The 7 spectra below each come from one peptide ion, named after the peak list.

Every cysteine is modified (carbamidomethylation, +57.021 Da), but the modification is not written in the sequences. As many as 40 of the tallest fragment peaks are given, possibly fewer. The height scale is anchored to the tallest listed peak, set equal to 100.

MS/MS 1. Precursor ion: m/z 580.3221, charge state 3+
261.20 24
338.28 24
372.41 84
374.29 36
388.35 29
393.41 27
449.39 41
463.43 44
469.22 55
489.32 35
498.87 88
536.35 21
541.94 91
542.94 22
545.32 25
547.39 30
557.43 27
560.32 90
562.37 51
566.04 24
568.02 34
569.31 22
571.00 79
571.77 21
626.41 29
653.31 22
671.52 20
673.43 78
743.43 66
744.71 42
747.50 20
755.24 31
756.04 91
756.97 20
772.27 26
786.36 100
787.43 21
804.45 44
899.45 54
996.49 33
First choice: KVGLLDVDLCGPSIPR (very likely)
Explained peaks: 557.43 is y10++ or b10++ | 569.31 is y5+ | 626.41 is y6+ or b6+ | 671.52 is y12++ | 747.50 is y14-H2O++ | 786.36 is y7+ | 787.43 is y7+ iso1 | 899.45 is y8+

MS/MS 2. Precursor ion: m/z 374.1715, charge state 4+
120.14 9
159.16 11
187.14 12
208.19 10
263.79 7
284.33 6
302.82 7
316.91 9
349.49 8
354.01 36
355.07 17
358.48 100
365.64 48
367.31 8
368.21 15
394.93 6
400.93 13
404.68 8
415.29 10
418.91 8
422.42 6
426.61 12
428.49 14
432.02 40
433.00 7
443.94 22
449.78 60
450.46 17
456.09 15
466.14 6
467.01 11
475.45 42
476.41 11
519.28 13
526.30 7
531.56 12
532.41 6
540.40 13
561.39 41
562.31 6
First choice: FM(+15.99)HLSGFNEMHK (near certain)
Explained peaks: 120.14 is Imm-F | 284.33 is y2+ | 316.91 is b5++ | 415.29 is y3+ | 418.91 is b7++ | 432.02 is y7++ or b3+ | 449.78 is y11+++ | 475.45 is y8++ | 526.30 is y4-H2O+ | 540.40 is b9++

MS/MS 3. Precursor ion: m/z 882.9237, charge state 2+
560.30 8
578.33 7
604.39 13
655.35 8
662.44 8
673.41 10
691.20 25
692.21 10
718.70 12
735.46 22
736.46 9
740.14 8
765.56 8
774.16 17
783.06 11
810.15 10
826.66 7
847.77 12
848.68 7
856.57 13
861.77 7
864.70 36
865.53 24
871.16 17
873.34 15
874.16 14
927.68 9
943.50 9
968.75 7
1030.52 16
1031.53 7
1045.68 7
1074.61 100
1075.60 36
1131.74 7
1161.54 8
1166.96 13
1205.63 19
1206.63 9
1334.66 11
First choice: ISTEEMPEIMENTKL (near certain)
Explained peaks: 560.30 is b5+ | 604.39 is y5+ | 673.41 is b6-H2O+ | 691.20 is b6+ | 692.21 is b6+ iso1 | 735.46 is y6+ | 736.46 is y6+ iso1 | 783.06 is y13++ | 826.66 is y14++ | 1030.52 is b9+ | 1031.53 is b9+ iso1 | 1074.61 is y9+ | 1075.60 is y9+ iso1 | 1161.54 is b10+ | 1205.63 is y10+ | 1206.63 is y10+ iso1 | 1334.66 is y11+

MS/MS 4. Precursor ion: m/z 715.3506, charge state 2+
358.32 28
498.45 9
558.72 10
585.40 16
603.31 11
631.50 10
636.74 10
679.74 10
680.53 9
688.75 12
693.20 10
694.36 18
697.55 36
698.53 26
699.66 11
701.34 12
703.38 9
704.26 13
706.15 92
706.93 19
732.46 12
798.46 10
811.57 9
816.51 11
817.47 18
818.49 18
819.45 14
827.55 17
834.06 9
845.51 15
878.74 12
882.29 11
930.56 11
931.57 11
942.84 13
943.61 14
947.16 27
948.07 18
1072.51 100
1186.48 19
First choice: (+42.01)-TDVNMELNINPK (near certain)
Explained peaks: 358.32 is y3+ or b3+ | 585.40 is y5+ or b5-H2O+ | 603.31 is b5+ | 706.15 is prec-H2O++ | 732.46 is b6+ | 827.55 is y7+ | 845.51 is b7+ | 1072.51 is y9+ or b9+ | 1186.48 is b10+

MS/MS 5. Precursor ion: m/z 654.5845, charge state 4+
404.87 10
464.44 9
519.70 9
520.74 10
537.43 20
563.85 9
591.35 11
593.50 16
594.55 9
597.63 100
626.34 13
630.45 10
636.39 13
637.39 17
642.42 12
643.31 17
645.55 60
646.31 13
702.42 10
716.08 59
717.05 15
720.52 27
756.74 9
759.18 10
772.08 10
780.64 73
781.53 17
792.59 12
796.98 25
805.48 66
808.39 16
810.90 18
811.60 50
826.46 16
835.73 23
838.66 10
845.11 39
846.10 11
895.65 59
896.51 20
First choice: ALYDYTVTEEDELPLKAGDVFVK (very likely)
Explained peaks: 537.43 is y10++ | 597.63 is y16+++ | 626.34 is b5+ | 716.08 is y13++ | 780.64 is y14++ | 808.39 is b7-H2O+ | 826.46 is b7+ | 845.11 is y15++ | 895.65 is y16++

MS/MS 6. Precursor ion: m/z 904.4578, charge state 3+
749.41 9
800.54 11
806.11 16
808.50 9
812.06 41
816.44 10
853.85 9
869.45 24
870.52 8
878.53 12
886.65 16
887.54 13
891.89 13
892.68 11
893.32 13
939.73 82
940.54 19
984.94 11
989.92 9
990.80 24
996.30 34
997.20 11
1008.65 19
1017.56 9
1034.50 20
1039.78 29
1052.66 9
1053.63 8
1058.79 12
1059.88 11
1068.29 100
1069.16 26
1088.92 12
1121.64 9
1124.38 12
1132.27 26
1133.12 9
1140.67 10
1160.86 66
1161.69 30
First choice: YDIGQGSIGTCWFLASVANIADKPK (very likely)
Explained peaks: 812.06 is y23+++ | 939.73 is y17++ | 996.30 is y18++ | 1039.78 is y19++ | 1068.29 is y20++ | 1132.27 is y21++ | 1160.86 is y22++

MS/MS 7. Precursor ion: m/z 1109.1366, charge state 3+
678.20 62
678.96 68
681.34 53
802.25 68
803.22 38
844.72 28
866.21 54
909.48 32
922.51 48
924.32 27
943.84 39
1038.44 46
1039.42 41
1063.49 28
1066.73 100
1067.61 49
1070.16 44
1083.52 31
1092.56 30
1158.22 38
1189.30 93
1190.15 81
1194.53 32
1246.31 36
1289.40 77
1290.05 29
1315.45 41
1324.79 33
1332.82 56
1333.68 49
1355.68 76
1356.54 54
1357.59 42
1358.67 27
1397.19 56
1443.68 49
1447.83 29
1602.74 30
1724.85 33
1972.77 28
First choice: TTETTGASSLNMCQLQCSPGYEDISGTCEK (very likely)
Explained peaks: 681.34 is y6+ | 866.21 is y15++ | 909.48 is y8+ | 922.51 is y16++ | 1038.44 is y9+ | 1063.49 is b11+ | 1066.73 is y18++ | 1189.30 is y20++ | 1194.53 is b12+ | 1289.40 is y22++ | 1332.82 is y23++ | 1355.68 is y12+ | 1356.54 is y12+ iso1 | 1602.74 is y14+

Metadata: Species: Magallana gigas. Digestion protease: trypsin. Fragment tolerance: 0.5 m/z.